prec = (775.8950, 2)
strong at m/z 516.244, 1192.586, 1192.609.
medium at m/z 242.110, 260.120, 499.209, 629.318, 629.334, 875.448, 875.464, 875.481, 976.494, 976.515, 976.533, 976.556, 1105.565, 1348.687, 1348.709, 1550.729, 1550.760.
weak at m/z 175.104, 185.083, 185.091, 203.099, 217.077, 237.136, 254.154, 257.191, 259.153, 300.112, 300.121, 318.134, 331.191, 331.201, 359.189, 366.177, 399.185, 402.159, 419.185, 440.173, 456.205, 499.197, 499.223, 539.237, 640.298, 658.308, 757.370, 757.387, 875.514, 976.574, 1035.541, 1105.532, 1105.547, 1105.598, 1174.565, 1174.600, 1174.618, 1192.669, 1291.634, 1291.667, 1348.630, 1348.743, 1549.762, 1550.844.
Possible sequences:
1. TTGVSETVFLPRED | confident
Cleavages seen: 9 of 13; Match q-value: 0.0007; Organism: Homo sapiens; Stretches of unproven order: V8-F9, R12-D14
Peaks accounted for: 175.104: a2, 185.091: b2-H2O, 203.099: b2, 242.110: b3-H2O, 260.120: b3, 300.121: internal SET-H2O, 318.134: internal SET, 331.201: a4, 359.189: b4, 402.159: y3-NH3, 419.185: y3, 499.209: y4-NH3, 516.244: y4, 629.318: y5, 658.308: b7-H2O, 757.370: b8-H2O, 875.464: y7, 976.515: y8, 1035.541: b10, 1105.547: y9, 1174.565: y10-H2O, 1192.586: y10, 1291.667: y11, 1348.687: y12, 1550.760: precursor

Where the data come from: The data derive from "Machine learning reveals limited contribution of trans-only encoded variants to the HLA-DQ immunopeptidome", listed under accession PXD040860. Source species: Homo sapiens. Keep in mind that nobody digested this sample with a protease before measuring it. Instrument | TripleTOF 5600.